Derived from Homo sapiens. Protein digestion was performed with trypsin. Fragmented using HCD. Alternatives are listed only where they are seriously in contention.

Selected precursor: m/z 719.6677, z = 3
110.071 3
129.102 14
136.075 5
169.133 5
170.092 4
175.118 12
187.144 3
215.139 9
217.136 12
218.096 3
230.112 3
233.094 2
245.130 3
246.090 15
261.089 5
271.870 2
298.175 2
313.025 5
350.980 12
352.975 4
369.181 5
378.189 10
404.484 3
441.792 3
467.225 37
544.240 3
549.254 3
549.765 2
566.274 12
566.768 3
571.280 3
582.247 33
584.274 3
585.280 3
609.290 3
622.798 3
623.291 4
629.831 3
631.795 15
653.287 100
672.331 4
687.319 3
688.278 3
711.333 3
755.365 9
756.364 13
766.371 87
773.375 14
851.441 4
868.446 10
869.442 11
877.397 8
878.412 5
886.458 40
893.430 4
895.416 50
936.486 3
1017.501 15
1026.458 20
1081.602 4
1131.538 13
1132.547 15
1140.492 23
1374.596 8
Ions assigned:
175.118: y1 +R
467.225: y3 +YE
582.247: y4 +D
653.287: y5 +A
766.371: y6 +I
895.416: y7 +E
1026.458: y8 +M
1140.492: y9 +N
571.280: b5
672.331: b6 +T
773.375: b7 +T
886.458: b8 +L
1017.501: b9 +M
1131.538: b10 +N
566.274: b10(2+)
631.795: b11(2+) +M
877.397: y7-18
755.365: b7-18
378.189: b7-18(2+)
868.446: b8-18
869.442: b8-17
622.798: b11-18(2+)
623.291: b11-17(2+)
1374.596: b12-17
687.319: b12-18(2+)
187.144: internal TL-28
215.139: internal TL
217.136: internal LM-28
218.096: internal MN-28
230.112: internal QT
233.094: internal ME-28
245.130: internal LM
246.090: internal MN
261.089: internal ME
136.075: imm. Y
1132.547: b10+i
Assignment: KDAQQTTLMNMEIADYER, near certain
Modified residues: none; Elemental formula: C89H145N25O33S2; Monoisotopic mass: 2155.9878 Da; Mass error: -3.0 ppm; Explained intensity: 84%; Backbone bonds with an ion: 12 of 17; Organism: Homo sapiens; Residues whose order the peaks leave open: K1-Q5, Y16-E17